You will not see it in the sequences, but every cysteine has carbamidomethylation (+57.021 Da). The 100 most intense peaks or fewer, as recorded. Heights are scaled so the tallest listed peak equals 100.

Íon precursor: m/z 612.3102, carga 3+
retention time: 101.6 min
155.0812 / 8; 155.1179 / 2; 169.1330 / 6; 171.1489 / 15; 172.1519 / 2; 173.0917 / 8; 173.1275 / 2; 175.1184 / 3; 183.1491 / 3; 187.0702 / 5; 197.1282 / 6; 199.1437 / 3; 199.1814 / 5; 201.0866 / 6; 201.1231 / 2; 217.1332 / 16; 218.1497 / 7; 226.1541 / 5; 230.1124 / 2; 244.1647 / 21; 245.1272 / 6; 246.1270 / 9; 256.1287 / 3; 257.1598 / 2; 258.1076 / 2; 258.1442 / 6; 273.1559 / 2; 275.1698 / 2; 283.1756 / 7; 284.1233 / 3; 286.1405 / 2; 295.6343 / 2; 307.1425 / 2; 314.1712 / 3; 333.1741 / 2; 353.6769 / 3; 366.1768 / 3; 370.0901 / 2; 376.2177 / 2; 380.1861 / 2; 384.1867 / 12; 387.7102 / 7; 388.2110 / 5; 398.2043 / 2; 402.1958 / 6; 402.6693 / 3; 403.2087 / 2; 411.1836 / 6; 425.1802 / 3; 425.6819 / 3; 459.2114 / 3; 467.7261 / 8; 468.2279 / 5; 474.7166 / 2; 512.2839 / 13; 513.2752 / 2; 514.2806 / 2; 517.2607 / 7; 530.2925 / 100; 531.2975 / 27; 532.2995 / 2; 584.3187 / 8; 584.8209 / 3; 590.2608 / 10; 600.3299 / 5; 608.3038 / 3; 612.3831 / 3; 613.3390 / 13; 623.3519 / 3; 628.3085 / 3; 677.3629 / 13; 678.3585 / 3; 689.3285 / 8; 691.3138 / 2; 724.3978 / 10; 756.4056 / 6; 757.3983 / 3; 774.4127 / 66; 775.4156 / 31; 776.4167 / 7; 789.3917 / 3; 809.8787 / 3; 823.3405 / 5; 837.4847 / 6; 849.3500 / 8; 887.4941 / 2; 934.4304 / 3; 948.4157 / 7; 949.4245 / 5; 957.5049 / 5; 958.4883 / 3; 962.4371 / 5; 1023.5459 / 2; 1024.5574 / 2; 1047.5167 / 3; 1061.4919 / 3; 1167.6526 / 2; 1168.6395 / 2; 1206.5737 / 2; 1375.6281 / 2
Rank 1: VPGKDYQCLPFPGTQK [0.99]
PTMs: only the fixed ones
Elemental formula: C83H127N21O24S
Intensity explained: 58%
Bond coverage: 8 of 15
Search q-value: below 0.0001
Protein: Probable sugar-binding periplasmic protein (PA3190, Q9HZ48)
Location: 279-294
Organism: Pseudomonas aeruginosa
Order taken from the database: V1-P2, G3-Q7, P12-G13, Q15-K16
Peak annotations: 155.0812 (int PG) | 169.1330 (a2) | 197.1282 (b2) | 217.1332 (int PF-CO) | 226.1541 (a3) | 230.1124 (int TQ) | 245.1272 (int PF) | 256.1287 (int PGT) | 257.1598 (y2-H2O) | 258.1442 (y2-NH3) | 275.1698 (y2) | 283.1756 (int PGK) | 376.2177 (y3) | 384.1867 (int PGTQ) | 387.7102 (y7++) | 388.2110 (y7++ M+1) | 398.2043 (int PGKD) | 474.7166 (b8++) | 512.2839 (y5-H2O) | 513.2752 (y5-NH3) | 530.2925 (y5) | 531.2975 (y5 M+1) | 532.2995 (y5 M+2) | 628.3085 (int PFPGTQ) | 677.3629 (y6) | 689.3285 (int PGKDYQ) | 756.4056 (y7-H2O) | 757.3983 (y7-NH3) | 774.4127 (y7) | 775.4156 (y7 M+1) | 776.4167 (y7 M+2) | 887.4941 (y8) | 948.4157 (b8) | 949.4245 (b8 M+1) | 1047.5167 (y9) | 1061.4919 (b9)

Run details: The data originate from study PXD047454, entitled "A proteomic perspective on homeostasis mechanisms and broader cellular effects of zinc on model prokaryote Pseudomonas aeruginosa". The sample was obtained from Pseudomonas aeruginosa PAO1. Sample details: material: cells; medium: M9 minimal medium; time: 16 h (mid-log phase). The protease here was trypsin. Instrument: Q Exactive.